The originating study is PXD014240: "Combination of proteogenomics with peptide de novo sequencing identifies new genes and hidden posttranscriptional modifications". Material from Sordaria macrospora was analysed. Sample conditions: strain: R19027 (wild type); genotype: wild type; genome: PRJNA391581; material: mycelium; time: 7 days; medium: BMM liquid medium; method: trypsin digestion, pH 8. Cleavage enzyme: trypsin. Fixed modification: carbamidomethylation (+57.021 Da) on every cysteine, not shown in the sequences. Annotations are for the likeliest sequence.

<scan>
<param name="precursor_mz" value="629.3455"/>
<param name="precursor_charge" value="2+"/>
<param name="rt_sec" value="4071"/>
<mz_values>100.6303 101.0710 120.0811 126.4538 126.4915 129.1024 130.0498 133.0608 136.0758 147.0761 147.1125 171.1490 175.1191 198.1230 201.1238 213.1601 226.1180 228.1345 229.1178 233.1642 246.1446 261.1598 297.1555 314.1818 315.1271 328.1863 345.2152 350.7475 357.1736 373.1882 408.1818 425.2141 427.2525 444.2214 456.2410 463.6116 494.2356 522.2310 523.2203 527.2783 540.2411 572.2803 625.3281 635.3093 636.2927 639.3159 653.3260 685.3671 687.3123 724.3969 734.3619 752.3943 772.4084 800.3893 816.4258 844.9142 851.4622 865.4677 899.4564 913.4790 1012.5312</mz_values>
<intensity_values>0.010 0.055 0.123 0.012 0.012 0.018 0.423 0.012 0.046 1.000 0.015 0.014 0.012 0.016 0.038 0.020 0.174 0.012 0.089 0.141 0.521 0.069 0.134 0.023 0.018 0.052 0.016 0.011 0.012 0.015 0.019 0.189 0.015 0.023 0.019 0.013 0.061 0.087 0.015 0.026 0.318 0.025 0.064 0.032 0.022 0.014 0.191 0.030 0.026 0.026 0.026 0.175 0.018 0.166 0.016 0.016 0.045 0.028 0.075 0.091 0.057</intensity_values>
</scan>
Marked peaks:
147.08  y1 +Q
246.14  y2 +V
345.22  y3 +V
772.41  y7
261.16  b2 +IF
685.37  b6
800.39  b7 +D
913.48  b8 +I
1012.53  b9 +V
130.05  y1-NH3
228.13  y2-H2O
229.12  y2-NH3
328.19  y3-NH3
233.16  a2
198.12  internal PQ-CO
213.16  internal IV
226.12  internal PQ
297.16  internal PQA
315.13  internal AQD
357.17  internal QDI
373.19  internal FPQ
425.21  internal PQAQ
427.25  internal DIVV
444.22  internal FPQA
540.24  internal PQAQD
653.33  internal PQAQDI
101.07  immonium Q
120.08  immonium F
Candidates:
  IFPQAQDIVVQ, confident, 99%
Modifications: none
Matched intensity: 79%
Bonds covered: 7 of 10
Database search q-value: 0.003
Source protein: Uncharacterized protein (SMACR_08539, A0A8S9A026)
Position in protein: 53-63
Protein's organism: Sordaria macrospora
Measured neutral mass: 1256.676 Da